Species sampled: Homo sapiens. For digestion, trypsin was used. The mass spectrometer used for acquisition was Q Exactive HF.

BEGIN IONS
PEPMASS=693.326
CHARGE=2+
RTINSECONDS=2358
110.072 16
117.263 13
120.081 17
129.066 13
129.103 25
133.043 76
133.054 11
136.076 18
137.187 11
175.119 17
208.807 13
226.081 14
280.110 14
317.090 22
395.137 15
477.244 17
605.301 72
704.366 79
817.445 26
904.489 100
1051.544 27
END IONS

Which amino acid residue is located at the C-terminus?
Arginine, i.e. R.

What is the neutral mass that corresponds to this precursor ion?
1384.637 Da, the result of (m/z minus 1.00728) times 2.

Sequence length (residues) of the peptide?
The peptide has 12 residues.

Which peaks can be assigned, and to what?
[(120.081, "imm. F"), (133.043, "imm. C(cam)"), (175.119, "y1"), (317.090, "b3-H2O"), (395.137, "int SC[+57.0215]F"), (477.244, "y4"), (605.301, "y5"), (704.366, "y6"), (817.445, "y7"), (904.489, "y8"), (1051.544, "y9")]

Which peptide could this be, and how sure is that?
SSC[+57.0215]FSLVQSSQR
Chance of being right: 99%

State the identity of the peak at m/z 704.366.
Ion: y6. m/z: 704.366. Corresponds to the last 6 residues (VQSSQR), charge 1+.

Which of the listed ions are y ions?
y1, y4, y5, y6, y7, y8 and y9.